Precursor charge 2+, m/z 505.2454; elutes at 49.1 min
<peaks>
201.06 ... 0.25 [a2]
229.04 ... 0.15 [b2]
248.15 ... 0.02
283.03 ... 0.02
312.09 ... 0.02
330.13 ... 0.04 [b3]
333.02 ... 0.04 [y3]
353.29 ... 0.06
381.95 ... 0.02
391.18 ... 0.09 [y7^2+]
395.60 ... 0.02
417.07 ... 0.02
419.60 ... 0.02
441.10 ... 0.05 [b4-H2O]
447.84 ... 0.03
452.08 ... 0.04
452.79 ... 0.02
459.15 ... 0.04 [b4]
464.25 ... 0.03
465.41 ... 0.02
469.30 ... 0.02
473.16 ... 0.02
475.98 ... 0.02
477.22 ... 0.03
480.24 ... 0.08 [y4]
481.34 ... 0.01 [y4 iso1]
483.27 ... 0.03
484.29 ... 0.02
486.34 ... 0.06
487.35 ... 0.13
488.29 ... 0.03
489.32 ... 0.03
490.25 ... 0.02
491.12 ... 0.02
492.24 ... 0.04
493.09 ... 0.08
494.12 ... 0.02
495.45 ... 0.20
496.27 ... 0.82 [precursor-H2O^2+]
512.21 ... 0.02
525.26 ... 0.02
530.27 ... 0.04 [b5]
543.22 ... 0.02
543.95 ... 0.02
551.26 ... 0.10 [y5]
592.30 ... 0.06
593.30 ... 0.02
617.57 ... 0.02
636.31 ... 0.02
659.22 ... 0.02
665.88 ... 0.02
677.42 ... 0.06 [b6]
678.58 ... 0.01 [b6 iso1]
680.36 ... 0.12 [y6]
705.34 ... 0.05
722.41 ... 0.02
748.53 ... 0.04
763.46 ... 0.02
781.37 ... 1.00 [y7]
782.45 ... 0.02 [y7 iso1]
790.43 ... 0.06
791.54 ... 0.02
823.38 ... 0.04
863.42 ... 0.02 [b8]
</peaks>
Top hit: DITEAFADK (confidence 0.99)
PTMs: none
Monoisotopic mass: 1008.4764 Da
Precursor error: -0.1 ppm
Bond coverage: 6 of 8
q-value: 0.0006
Order taken from the database: D1-I2, A7-D8

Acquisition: Sample details: medium: YCFA medium. Digest: trypsin. Fragmentation mode: CID. The fragment scans are low resolution (about ±0.5 m/z).